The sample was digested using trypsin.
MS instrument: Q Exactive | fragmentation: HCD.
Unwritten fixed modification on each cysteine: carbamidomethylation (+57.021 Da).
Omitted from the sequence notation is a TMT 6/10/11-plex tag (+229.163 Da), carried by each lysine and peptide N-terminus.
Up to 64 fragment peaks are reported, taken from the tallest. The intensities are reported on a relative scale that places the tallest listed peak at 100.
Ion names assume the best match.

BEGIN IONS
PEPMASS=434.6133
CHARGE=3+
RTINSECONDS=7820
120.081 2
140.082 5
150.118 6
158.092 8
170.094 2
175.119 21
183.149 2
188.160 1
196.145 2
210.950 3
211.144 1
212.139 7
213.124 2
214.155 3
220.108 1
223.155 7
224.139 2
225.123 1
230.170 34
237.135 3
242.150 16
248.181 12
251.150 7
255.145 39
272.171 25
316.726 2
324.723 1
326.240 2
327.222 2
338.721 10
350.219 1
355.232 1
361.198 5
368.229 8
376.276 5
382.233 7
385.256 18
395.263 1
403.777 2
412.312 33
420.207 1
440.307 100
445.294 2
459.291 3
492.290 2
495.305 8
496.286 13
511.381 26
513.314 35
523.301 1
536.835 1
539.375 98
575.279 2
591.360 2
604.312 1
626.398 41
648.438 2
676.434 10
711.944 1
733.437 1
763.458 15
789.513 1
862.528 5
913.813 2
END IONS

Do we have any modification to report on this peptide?
The answer is no.

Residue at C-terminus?
Arginine, written R.

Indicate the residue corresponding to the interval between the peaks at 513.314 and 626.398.
Peak-to-peak difference 113.084; matches leucine or isoleucine (L/I), residue mass 113.084.

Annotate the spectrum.
b2 at 440.31, b3 at 539.38, y5 at 626.40, y2-17 at 255.15, y4 at 513.31, cleaved tag at 230.17, a2 at 412.31, a3 at 511.38, y2 at 272.17, y1 at 175.12, y3 at 385.26, int LQ at 242.15, y6 at 763.46, y4-17 at 496.29, b4 at 676.43, b4(2+) at 338.72, y4-18 at 495.31, y1-17 at 158.09, y3-17 at 368.23, int HL-28 at 223.16, int HL at 251.15, y6(2+) at 382.23, y7 at 862.53, b6(2+) at 459.29, int VH at 237.14, int LQ-28 at 214.16, b1 at 327.22, int LP-28 at 183.15, a4 at 648.44, int HLQL at 492.29, b5 at 789.51, b5(2+) at 395.26, int LQL at 355.23, int LP at 211.14, int LVH at 350.22

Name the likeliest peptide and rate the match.
PLVHLQLPR
Probability: 0.99

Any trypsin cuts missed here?
Missed sites: 0.

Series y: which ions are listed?
y1, y2, y3, y4, y5, y6 and y7.

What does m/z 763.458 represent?
The m/z 763.458 peak is y6, meaning the last 6 residues (HLQLPR), charge 1+.

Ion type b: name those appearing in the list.
b1, b2, b3, b4, b5 and b6.